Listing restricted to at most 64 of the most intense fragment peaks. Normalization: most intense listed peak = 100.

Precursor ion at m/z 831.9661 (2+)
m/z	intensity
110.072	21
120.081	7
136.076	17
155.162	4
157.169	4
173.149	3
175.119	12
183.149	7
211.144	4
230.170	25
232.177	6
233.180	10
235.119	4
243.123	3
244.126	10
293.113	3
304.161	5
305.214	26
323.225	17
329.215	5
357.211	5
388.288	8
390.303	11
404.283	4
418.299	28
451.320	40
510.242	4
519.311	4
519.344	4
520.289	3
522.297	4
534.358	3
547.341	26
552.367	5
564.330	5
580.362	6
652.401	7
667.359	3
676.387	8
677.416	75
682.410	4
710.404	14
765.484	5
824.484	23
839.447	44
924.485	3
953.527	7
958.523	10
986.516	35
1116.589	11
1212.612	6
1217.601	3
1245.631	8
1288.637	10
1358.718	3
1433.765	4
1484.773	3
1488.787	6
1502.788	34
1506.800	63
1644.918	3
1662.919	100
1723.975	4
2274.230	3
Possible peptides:
* (+304.21)-LEYEFPEK(+304.21) (99%)
Mods: a TMTpro tag on the N-terminus and a TMTpro tag on K8
Formula: C66[13C]14H121N11[15N]4O22
Calculated mass: 1661.9162 Da
Precursor mass error: +0.9 ppm
Matched intensity: 59%
Cleavages seen: 7 of 7
From protein: 3-phosphoinositide-dependent protein kinase 1 (PDPK1, A0A9F3QUP6)
Protein's organism: Python bivittatus
Marked peaks:
110.072	21	?
120.081	7	Imm-F
136.076	17	Imm-Y
155.162	4	?
157.169	4	?
173.149	3	?
175.119	12	?
183.149	7	?
211.144	4	?
230.170	25	?
232.177	6	?
233.180	10	?
235.119	4	?
243.123	3	?
244.126	10	?
293.113	3	internal EY
304.161	5	?
305.214	26	whole tag
323.225	17	?
329.215	5	?
357.211	5	?
388.288	8	?
390.303	11	a1
404.283	4	?
418.299	28	b1
451.320	40	y1
510.242	4	?
519.311	4	?
519.344	4	a2
520.289	3	?
522.297	4	?
534.358	3	?
547.341	26	b2
552.367	5	?
564.330	5	?
580.362	6	y2
652.401	7	?
667.359	3	?
676.387	8	?
677.416	75	y3
682.410	4	a3
710.404	14	b3
765.484	5	?
824.484	23	y4
839.447	44	b4
924.485	3	?
953.527	7	y5
958.523	10	a5
986.516	35	b5
1116.589	11	y6
1212.612	6	b7
1217.601	3	?
1245.631	8	y7
1288.637	10	?
1358.718	3	?
1433.765	4	?
1484.773	3	?
1488.787	6	?
1502.788	34	?
1506.800	63	?
1644.918	3	?
1662.919	100	prec
1723.975	4	?
2274.230	3	?

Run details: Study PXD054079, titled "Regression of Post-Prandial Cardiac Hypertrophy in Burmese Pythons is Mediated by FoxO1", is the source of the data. Sample species: Python bivittatus. The sample: material: heart ventricle tissue; mixed: pooled feeding timepoints (TMT multiplex). Proteins were digested with trypsin. Acquired on Q Exactive HF-X. Charge deconvolution was applied to those fragments whose charge was readable.